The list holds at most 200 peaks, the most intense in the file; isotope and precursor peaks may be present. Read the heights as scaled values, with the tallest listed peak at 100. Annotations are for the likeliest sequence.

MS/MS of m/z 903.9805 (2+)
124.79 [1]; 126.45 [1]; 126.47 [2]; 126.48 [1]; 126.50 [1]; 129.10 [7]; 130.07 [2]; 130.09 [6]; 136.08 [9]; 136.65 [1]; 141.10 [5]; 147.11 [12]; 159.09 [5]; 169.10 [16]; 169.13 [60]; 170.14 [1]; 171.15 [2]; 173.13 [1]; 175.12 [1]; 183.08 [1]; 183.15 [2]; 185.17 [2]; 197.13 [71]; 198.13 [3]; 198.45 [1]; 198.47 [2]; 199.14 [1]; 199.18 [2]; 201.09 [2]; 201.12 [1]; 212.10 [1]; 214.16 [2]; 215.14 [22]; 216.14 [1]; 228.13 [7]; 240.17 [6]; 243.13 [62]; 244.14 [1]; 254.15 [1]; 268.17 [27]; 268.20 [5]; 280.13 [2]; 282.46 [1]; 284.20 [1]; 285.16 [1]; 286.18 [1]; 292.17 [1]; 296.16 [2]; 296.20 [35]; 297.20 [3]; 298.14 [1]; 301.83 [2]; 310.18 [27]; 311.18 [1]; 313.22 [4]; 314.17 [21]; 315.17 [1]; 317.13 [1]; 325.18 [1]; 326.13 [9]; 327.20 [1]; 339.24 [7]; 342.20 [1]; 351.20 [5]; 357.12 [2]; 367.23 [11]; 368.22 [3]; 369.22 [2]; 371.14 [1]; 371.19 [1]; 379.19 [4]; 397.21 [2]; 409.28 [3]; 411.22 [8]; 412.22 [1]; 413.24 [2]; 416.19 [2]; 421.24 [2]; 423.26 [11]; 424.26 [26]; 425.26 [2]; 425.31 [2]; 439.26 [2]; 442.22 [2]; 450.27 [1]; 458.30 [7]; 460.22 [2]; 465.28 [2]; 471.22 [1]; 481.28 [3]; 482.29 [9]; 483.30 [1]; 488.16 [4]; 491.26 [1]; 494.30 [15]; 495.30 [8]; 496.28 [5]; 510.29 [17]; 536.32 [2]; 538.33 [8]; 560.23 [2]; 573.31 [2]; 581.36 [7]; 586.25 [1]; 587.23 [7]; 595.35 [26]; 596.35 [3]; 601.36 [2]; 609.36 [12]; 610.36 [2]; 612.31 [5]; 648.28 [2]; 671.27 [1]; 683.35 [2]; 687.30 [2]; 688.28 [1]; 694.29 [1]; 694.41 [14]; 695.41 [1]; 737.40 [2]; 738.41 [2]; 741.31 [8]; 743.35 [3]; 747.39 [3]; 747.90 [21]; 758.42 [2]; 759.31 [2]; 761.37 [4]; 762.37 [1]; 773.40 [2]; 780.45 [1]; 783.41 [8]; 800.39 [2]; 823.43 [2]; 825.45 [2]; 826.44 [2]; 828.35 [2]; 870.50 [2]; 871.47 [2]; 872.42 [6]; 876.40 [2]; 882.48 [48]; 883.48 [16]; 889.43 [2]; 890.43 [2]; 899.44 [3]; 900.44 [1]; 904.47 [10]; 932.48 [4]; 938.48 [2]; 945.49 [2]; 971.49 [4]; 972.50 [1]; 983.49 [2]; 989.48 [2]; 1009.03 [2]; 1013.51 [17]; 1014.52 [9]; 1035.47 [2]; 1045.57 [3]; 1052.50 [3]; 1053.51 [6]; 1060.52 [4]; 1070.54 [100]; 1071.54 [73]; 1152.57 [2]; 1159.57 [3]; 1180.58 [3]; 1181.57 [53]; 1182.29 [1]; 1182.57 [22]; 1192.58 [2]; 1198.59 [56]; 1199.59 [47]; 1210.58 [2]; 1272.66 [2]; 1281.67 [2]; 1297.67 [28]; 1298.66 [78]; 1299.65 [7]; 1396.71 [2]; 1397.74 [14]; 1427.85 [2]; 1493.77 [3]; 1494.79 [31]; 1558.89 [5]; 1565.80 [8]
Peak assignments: 147.11 y1 | 310.18 y2 | 423.26 y3 | 494.30 y4 | 595.35 y5 | 694.41 y6 | 825.45 y7 | 882.48 y8 | 1013.51 y9 | 1070.54 y10 | 1198.59 y11 | 1297.67 y12 | 1396.71 y13 | 1493.77 y14 | 747.39 y14^2 | 243.13 b2 | 314.17 b3 | 411.22 b4 | 510.29 b5 | 609.36 b6 | 129.10 y1-H2O | 130.09 y1-NH3 | 292.17 y2-H2O | 1053.51 y10-NH3 | 1180.58 y11-H2O | 1181.57 y11-NH3 | 296.16 b3-H2O | 215.14 a2 | 286.18 a3 | 581.36 a6 | 141.10 internal AP-CO | 169.10 internal AP | 169.13 internal PV-CO | 171.15 internal VV-CO | 173.13 internal VT-CO | 183.08 internal EA-H2O | 197.13 internal PV | 199.14 internal VV | 201.09 internal EA | 201.12 internal VT | 228.13 internal VQ | 268.17 internal APV | 280.13 internal EAP-H2O | 285.16 internal VQG | 296.20 internal PVV | 298.14 internal EAP | 317.13 internal QGM | 327.20 internal VVQ | 367.23 internal APVV | 397.21 internal EAPV | 416.19 internal VQGM | 424.26 internal PVVQ | 481.28 internal PVVQG | 612.31 internal PVVQGM | 136.08 immonium Y | 170.14 internal PV-CO iso1 | 198.13 internal PV iso1 | 216.14 a2 iso1 | 244.14 b2 iso1 | 297.20 internal PVV iso1 | 311.18 y2 iso1 | 315.17 b3 iso1 | 425.26 internal PVVQ iso1 | 495.30 y4 iso1 | 596.35 y5 iso1 | 610.36 b6 iso1 | 695.41 y6 iso1 | 883.48 y8 iso1 | 1014.52 y9 iso1 | 1071.54 y10 iso1 | 1182.57 y11-NH3 iso1 | 1199.59 y11 iso1
Best match: LEAPVVQGMGMVTALYK
Assignment confidence: 99%
Modifications: none; Chemical formula: C81H135N19O23S2; Theoretical neutral mass: 1805.9420 Da; Error: +2.5 ppm; Explained intensity: 71%; Bond coverage: 15 of 16; Protein: glucan endo-1,3-beta-D-glucosidase (SMACR_03868, A0A8S8ZQ42); Position in protein: 346-362

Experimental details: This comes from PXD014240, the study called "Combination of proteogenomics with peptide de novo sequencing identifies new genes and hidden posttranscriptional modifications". Sampled organism(s): Sordaria macrospora. Sample details: strain: R19027 (wild type); genotype: wild type; genome: PRJNA391581; material: mycelium; time: 7 days; medium: BMM liquid medium; method: trypsin digestion, pH 8. Peptides were produced with trypsin as the protease.